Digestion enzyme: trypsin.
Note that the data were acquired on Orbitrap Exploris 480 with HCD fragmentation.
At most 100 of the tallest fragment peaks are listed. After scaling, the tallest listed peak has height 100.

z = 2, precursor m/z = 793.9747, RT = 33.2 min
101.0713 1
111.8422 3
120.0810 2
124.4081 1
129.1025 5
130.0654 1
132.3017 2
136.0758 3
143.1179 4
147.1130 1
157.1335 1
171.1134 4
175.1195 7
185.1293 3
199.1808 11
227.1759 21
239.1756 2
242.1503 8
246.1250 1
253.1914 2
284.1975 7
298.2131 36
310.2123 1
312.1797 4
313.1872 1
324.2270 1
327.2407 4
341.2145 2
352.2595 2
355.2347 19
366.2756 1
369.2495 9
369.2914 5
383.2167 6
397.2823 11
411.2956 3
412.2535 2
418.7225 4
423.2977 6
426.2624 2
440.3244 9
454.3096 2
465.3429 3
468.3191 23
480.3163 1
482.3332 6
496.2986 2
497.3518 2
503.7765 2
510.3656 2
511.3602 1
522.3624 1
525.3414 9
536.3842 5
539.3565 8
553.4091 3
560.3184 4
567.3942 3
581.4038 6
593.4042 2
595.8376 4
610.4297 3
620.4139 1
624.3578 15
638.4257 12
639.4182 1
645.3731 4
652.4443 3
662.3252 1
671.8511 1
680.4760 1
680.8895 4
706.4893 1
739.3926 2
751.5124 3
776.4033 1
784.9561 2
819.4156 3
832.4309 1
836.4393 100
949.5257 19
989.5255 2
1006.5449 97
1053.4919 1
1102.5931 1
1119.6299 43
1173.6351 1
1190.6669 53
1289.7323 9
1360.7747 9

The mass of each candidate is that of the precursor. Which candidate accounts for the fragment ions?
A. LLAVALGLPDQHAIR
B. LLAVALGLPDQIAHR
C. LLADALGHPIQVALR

LLAVALGLPDQIAHR, choice B.

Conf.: 99%
Fragment annotation:
101.0713 → Q immonium
143.1179 → internal AV-CO
157.1335 → internal LA-CO
171.1134 → internal AV
175.1195 → y(1)
185.1293 → internal LA
199.1808 → a(2)
227.1759 → b(2)
242.1503 → internal QI
284.1975 → internal LAV
298.2131 → b(3)
312.1797 → y(2)
313.1872 → internal QIA
355.2347 → internal LAVA
383.2167 → y(3)
397.2823 → b(4)
418.7225 → y(7)++
440.3244 → a(5)
468.3191 → b(5)
496.2986 → y(4)
503.7765 → y(9)++
553.4091 → a(6)
560.3184 → y(10)++
581.4038 → b(6)
595.8376 → y(11)++
610.4297 → a(7)
620.4139 → b(7)-H2O
624.3578 → y(5)
638.4257 → b(7)
645.3731 → y(12)++
662.3252 → internal PDQIAH
680.8895 → y(13)++
739.3926 → y(6)
751.5124 → b(8)
819.4156 → y(7)-NH3
836.4393 → y(7)
949.5257 → y(8)
989.5255 → y(9)-NH3
1006.5449 → y(9)
1102.5931 → y(10)-NH3
1119.6299 → y(10)
1173.6351 → y(11)-NH3
1190.6669 → y(11)
1289.7323 → y(12)
1360.7747 → y(13)